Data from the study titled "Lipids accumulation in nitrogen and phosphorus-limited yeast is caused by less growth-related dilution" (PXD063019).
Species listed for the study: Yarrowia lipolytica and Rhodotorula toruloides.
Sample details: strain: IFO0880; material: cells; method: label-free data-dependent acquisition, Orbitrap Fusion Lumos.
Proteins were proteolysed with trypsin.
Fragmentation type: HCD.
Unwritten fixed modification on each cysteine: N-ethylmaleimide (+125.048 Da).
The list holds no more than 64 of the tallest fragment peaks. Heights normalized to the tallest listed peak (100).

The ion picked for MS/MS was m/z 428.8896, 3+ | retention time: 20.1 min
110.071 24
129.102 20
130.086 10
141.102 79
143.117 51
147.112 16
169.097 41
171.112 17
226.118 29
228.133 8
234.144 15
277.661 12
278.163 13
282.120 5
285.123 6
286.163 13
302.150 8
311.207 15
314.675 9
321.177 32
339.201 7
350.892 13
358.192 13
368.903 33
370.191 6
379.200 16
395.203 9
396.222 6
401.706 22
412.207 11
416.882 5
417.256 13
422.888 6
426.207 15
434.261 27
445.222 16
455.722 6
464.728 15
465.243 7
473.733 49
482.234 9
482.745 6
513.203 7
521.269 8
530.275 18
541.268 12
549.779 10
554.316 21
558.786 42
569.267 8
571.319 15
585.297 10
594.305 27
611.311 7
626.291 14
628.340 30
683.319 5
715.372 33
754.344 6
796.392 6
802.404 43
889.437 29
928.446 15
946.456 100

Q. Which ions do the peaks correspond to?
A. 147.11 y1 +K | 234.14 y2 +S | 321.18 y3 +S | 434.26 y4 +L | 571.32 y5 +H | 286.16 y5++ | 628.34 y6 +G | 314.68 y6++ | 715.37 y7 +S | 358.19 y7++ | 802.40 y8 +S | 401.71 y8++ | 889.44 y9 +S | 445.22 y9++ | 946.46 y10 +G | 473.73 y10++ | 530.28 y11++ +L | 558.79 y12++ +G | 594.31 y13++ +A | 169.10 b2 +PA | 226.12 b3 +G | 339.20 b4 +L | 396.22 b5 +G | 426.21 b10++ | 482.75 b11++ +L | 129.10 y1-H2O | 130.09 y1-NH3 | 611.31 y6-NH3 | 928.45 y10-H2O | 464.73 y10-H2O++ | 521.27 y11-H2O++ | 549.78 y12-H2O++ | 585.30 y13-H2O++ | 465.24 b6-H2O | 141.10 a2 | 311.21 a4 | 422.89 precursor-H2O+++ | 143.12 int. GL-CO | 171.11 int. GL | 228.13 int. GLG | 282.12 int. SGH | 395.20 int. SGHL | 110.07 H immonium

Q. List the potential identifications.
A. PAGLGSSSGHLSSK 99%

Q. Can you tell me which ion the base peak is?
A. m/z: 946.456 | Ion: y10 | Description: the last 10 residues (GSSSGHLSSK), charge 1+